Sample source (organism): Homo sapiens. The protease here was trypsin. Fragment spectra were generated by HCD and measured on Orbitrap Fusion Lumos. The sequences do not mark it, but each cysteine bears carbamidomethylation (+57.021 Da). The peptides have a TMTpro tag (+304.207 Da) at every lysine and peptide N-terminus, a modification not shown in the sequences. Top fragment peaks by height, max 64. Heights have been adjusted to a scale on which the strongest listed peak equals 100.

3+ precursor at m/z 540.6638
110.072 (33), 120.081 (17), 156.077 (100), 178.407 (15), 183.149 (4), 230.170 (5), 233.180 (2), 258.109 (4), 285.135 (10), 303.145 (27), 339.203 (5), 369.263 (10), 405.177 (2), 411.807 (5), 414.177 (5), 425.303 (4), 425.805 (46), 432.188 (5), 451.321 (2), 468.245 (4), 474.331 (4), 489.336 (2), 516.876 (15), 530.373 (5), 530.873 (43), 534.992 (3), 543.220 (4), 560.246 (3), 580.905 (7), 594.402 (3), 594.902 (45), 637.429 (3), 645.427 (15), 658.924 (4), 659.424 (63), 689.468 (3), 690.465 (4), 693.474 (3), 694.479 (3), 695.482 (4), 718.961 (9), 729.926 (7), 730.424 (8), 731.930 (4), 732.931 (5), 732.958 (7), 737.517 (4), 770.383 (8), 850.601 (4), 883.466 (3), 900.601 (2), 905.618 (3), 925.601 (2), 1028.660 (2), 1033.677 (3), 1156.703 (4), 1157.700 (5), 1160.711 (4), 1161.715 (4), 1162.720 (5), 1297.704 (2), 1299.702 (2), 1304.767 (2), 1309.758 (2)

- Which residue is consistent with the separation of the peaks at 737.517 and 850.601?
  The step is 113.084; leucine or isoleucine (L/I) has residue mass 113.084 and matches it.

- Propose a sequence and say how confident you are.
  KLPIQEFH [0.99]

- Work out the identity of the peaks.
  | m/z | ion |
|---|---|
| 110.072 | imm H |
| 120.081 | imm F |
| 156.077 | y1 |
| 258.109 | QE internal |
| 285.135 | y2-H2O |
| 303.145 | y2 |
| 339.203 | PIQ internal |
| 369.263 | b1 2+ |
| 405.177 | QEF internal |
| 414.177 | y3-H2O |
| 425.805 | b2 2+ |
| 432.188 | y3 |
| 468.245 | PIQE internal |
| 474.331 | b3 2+ |
| 530.873 | b4 2+ |
| 534.992 | precursor-NH3 3+ |
| 543.220 | y4-NH3 |
| 560.246 | y4 |
| 594.902 | b5 2+ |
| 659.424 | b6 2+ |
| 732.958 | b7 2+ |
| 737.517 | b1 |
| 770.383 | y6 |
| 850.601 | b2 |
| 883.466 | y7 |

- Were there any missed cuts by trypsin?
  1 missed: after K1.

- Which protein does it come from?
  Flap endonuclease 1 (FEN1, P39748), residues 201 to 208.